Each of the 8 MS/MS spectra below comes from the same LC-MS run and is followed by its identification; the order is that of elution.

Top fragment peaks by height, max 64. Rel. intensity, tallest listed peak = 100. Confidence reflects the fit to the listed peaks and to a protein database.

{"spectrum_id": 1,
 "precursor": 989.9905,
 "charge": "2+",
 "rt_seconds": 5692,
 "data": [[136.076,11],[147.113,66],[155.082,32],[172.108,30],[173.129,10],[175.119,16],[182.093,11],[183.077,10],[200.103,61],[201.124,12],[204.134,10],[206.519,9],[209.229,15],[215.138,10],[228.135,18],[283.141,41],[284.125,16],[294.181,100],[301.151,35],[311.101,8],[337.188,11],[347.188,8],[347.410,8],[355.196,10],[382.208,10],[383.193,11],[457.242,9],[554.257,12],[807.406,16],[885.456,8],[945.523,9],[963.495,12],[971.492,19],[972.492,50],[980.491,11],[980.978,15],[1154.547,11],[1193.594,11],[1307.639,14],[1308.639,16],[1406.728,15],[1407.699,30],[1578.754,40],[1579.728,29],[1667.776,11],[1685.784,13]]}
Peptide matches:
1) QATVGDVNTERPGMLDFK via the M+1 peak (95%)
Modified residues: none
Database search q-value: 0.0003
Fragment assignments:
mz,ion
147.113,y1
155.082,int PG
172.108,a2
173.129,int TV-28
182.093,b2-18
183.077,b2-17
200.103,b2
201.124,int TV
283.141,b3-18
284.125,b3-17
294.181,y2
301.151,b3
382.208,b4-18
383.193,b4-17
457.242,b5
554.257,b6-18
807.406,y7
963.495,y8
980.491,p-18^2+
980.978,p-17^2+
1154.547,b11-17
1193.594,y10
1307.639,y11
1308.639,y11 13C
1406.728,y12
1578.754,y14
1667.776,b16-17

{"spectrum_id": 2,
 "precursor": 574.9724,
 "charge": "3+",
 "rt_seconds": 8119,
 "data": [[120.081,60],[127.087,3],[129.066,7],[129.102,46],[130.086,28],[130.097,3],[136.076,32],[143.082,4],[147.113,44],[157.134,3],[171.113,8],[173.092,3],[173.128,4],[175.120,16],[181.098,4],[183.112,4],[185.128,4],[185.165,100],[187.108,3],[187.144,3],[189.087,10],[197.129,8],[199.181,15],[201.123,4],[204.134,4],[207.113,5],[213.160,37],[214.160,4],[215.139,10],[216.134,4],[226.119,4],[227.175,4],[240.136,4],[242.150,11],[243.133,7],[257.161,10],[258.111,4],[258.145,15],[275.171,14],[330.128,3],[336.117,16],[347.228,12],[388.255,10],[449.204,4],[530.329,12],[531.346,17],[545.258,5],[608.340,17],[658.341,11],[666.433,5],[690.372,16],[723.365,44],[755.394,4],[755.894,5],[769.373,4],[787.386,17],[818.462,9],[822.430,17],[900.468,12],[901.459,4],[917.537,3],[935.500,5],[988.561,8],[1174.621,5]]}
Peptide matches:
1) SKEEALELVN[Deamidated]GYIQK via the M+1 peak (90%)
Modified residues: deamidation on N10
Protein: Peptidyl-prolyl cis-trans isomerase (PIN1, A0A674HLE5)
Position in protein: 74-88
Protein's organism: Taeniopygia guttata
Fragment assignments:
mz,ion
129.102,y1-18
130.086,y1-17
136.076,Imm-Y
147.113,y1
173.092,b3^2+
216.134,b2
257.161,y2-18
258.145,y2-17
275.171,y2
330.128,int EEA
336.117,int N[Deamidated]GY
388.255,y3
449.204,int N[Deamidated]GYI
545.258,b5
608.340,y5
658.341,b6
723.365,y6
769.373,b7-18
787.386,b7
822.430,y7
900.468,b8

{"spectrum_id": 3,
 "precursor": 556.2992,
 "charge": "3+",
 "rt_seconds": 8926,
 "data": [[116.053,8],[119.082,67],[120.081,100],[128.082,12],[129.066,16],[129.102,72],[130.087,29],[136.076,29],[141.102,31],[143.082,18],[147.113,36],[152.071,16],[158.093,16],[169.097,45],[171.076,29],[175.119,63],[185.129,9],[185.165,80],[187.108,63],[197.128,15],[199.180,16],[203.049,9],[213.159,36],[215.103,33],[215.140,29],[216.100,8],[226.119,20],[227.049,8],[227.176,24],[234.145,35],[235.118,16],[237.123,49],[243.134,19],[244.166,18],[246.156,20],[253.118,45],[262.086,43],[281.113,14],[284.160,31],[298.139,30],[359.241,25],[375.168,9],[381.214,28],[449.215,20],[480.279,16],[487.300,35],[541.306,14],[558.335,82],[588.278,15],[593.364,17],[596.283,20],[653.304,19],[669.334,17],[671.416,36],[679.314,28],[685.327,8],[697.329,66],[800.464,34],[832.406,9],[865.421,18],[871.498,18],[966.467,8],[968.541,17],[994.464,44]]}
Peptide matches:
1) RYEFTPAEIAQLAR via the M+2 peak (99%)
Modified residues: none
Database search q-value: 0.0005
Protein: Sigma non-opioid intracellular receptor 1 (SIGMAR1, A0A674GIJ4)
Position in protein: 34-47
Protein's organism: Taeniopygia guttata
Fragment assignments:
mz,ion
120.081,Imm-F
136.076,Imm-Y
158.093,y1-17
175.119,y1
246.156,y2
298.139,int PAE
359.241,y3
449.215,b3
487.300,y4
541.306,y5-17
558.335,y5
596.283,b4
669.334,a5
671.416,y6
679.314,b5-18
697.329,b5
800.464,y7
865.421,b7
871.498,y8
966.467,a8
994.464,b8

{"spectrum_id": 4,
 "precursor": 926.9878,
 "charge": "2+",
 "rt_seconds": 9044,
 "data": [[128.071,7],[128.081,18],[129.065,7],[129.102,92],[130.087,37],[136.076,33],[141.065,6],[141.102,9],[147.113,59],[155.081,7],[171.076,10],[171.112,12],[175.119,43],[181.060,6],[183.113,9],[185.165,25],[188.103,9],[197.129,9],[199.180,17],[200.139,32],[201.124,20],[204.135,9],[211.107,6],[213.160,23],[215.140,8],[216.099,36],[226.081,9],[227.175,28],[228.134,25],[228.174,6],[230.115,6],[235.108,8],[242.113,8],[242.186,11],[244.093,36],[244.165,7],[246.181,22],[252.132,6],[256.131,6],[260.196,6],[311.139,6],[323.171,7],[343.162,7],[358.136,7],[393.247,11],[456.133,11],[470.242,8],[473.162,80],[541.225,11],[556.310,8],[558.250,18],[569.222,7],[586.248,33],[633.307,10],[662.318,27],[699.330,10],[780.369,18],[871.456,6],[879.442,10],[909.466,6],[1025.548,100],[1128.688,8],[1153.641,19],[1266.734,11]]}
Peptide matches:
1) NENDILKPGPAFYFVK via the M+1 peak (99%)
Modified residues: none
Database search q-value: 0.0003
Protein: 5'-nucleotidase, cytosolic IB (LOC100224575, H0ZSC4)
Position in protein: 85-100
Protein's organism: Taeniopygia guttata
Fragment assignments:
mz,ion
129.102,y1-18
130.087,y1-17
136.076,Imm-Y
147.113,y1
155.081,int PG
199.180,int IL-28
216.099,a2
226.081,b2-18
227.175,int IL
242.186,int LK
244.093,b2
246.181,y2
252.132,int PGP
311.139,int FY
323.171,int PGPA
343.162,int NDI
358.136,b3
393.247,y3
456.133,b4-17
470.242,int PGPAF
473.162,b4
556.310,y4
558.250,a5
569.222,b5-17
586.248,b5
633.307,int PGPAFY
699.330,b6
1025.548,y9
1153.641,y10
1266.734,y11

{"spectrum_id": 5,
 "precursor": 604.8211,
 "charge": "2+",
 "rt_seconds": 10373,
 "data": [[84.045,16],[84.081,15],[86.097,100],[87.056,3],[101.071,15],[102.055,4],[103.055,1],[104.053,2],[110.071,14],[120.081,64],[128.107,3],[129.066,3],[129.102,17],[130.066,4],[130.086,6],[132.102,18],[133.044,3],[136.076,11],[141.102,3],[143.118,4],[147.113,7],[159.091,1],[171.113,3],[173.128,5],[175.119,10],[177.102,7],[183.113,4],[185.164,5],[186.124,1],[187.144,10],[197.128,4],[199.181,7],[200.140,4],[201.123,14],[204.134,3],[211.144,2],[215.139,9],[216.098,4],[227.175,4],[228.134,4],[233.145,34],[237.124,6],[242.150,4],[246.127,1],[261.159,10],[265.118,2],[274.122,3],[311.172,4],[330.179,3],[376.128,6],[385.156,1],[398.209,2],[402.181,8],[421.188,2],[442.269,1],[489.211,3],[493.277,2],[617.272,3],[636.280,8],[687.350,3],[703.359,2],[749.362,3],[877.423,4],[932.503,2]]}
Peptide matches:
1) FLSQC[Carbamidomethyl]LQVTL (90%)
Modified residues: carbamidomethylation on C5
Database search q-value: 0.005
Protein: Hemoglobin alpha, subunit D (HBAD, B5FXM1)
Position in protein: 100-109
Protein's organism: Taeniopygia guttata
Fragment assignments:
mz,ion
84.045,Imm-Q-17
86.097,Imm-L/I
101.071,Imm-Q
120.081,Imm-F
132.102,y1
133.044,Imm-C(cam)
173.128,int LS-28
183.113,int LS-18
200.140,int QV-28
201.123,int LS
215.139,y2-18
216.098,int SQ
228.134,int QV
242.150,int LQ
246.127,int C[Carbamidomethyl]L-28
261.159,b2
274.122,int C[Carbamidomethyl]L
330.179,b3-18
376.128,int SQC[Carbamidomethyl]
402.181,int QC[Carbamidomethyl]L
442.269,y4-18
489.211,int LSQC[Carbamidomethyl]
636.280,b5
749.362,b6
877.423,b7

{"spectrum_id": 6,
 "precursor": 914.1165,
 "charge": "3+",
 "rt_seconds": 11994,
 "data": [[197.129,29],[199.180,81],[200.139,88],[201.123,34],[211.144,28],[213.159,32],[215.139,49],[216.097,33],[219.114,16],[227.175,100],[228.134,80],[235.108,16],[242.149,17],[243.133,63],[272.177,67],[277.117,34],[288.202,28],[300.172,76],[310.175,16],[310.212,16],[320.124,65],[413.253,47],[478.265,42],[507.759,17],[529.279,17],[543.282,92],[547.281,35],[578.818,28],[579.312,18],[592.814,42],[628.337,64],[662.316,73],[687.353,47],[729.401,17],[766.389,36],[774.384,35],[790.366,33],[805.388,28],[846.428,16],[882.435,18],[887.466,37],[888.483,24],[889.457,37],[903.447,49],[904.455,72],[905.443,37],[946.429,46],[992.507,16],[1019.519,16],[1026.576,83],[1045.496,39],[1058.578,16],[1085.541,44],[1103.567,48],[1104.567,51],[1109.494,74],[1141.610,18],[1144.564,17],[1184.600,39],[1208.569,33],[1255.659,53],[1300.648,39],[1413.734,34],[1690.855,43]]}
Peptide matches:
1) LELVHHGPMAVAFEVYNDFM[Oxidation]LYK via the M+1 peak (90%)
Modified residues: oxidation on M20
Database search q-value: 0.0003
Protein: Dipeptidyl peptidase 1 (CTSC, H0ZRP9)
Position in protein: 423-445
Protein's organism: Taeniopygia guttata
Fragment assignments:
mz,ion
215.139,a2
242.149,int AVA
243.133,b2
310.175,y2
507.759,b9^2+
543.282,b10^2+
592.814,b11^2+
628.337,b12^2+
729.401,b6
766.389,b14^2+
882.435,y7-64
946.429,y7
1045.496,y8-64
1085.541,b10
1109.494,y8
1144.564,y9-64
1208.569,y9
1255.659,b12

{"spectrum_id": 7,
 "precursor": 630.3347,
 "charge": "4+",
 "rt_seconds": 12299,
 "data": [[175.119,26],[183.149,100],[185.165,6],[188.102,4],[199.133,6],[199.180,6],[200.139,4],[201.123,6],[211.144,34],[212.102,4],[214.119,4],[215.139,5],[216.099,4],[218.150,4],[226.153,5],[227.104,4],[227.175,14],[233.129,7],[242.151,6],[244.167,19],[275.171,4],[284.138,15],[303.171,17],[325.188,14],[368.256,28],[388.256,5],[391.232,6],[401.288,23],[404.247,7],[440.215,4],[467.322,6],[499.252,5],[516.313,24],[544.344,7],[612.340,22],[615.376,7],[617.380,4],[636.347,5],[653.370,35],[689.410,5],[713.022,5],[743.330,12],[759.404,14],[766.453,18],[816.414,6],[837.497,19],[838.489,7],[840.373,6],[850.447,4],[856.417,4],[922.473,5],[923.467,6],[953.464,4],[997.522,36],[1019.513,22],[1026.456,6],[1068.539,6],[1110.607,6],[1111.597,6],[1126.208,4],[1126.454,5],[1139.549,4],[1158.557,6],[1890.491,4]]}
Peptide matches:
1) GIPLNDEDRIPWLC[Carbamidomethyl]ALHDILR via the M+2 peak (99%)
Modified residues: carbamidomethylation on C14
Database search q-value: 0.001
Protein: Gluconokinase (IDNK, A0A674HJE3)
Position in protein: 47-67
Protein's organism: Taeniopygia guttata
Fragment assignments:
mz,ion
175.119,y1
325.188,int PLN
401.288,y3
440.215,int PLND
516.313,y4
636.347,y15^3+
653.370,y5
766.453,y6
837.497,y7
923.467,b16-18^2+
997.522,y8
1068.539,y17^2+
1110.607,y9

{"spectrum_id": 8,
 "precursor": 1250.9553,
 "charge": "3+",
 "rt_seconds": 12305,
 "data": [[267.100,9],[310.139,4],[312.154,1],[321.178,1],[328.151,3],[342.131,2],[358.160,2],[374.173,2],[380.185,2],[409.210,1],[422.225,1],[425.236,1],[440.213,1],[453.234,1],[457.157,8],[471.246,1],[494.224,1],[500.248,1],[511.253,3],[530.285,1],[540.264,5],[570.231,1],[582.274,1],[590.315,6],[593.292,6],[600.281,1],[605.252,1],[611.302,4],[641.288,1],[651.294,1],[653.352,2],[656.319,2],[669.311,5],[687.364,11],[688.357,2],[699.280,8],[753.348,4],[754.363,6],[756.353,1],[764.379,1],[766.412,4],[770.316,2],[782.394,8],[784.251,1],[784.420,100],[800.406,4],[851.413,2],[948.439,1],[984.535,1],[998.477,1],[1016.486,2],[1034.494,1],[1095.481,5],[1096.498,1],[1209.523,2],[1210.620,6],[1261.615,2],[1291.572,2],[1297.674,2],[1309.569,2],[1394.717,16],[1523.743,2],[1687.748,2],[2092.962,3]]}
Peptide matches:
1) EIDLESIFSLNPDLAPDEDIEPSPETVPPPATSSK via the M+1 peak (85%)
2) something else (15%)
Modified residues: none
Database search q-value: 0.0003
Protein: Kinesin-like protein (KIF2A, A0A674GL44)
Position in protein: 53-87
Protein's organism: Taeniopygia guttata
Fragment assignments:
mz,ion
310.139,int PET-18
321.178,y3
328.151,int PET
342.131,int PDE
358.160,b3
422.225,y4
440.213,int LNPD
453.234,b4-18
457.157,int PDED
471.246,b4
582.274,b5-18
590.315,y6
600.281,b5
611.302,int PSPETV
669.311,b6-18
687.364,y7
699.280,int PDEDIE
766.412,y8-18
782.394,b7-18
784.420,y8
800.406,b7
984.535,y10
998.477,y19^2+
1016.486,b9-18
1034.494,b9
1210.620,y12
1261.615,b11
1297.674,y13
1394.717,y14
1523.743,y15
2092.962,y20

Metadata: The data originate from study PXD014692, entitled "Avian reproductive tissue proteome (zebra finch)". Organism: Taeniopygia guttata. Gonads dounced in RIPA buffer, 150 µg protein run on NuPAGE gel, 4 molecular-weight fractions per sample, in-gel trypsin digestion, StageTip desalting; EASY-nLC 1200 C18 215-min gradient, Q Exactive HF Top20 DDA, MaxQuant LFQ. The proteins were cleaved with trypsin. Ion dissociation was performed by HCD.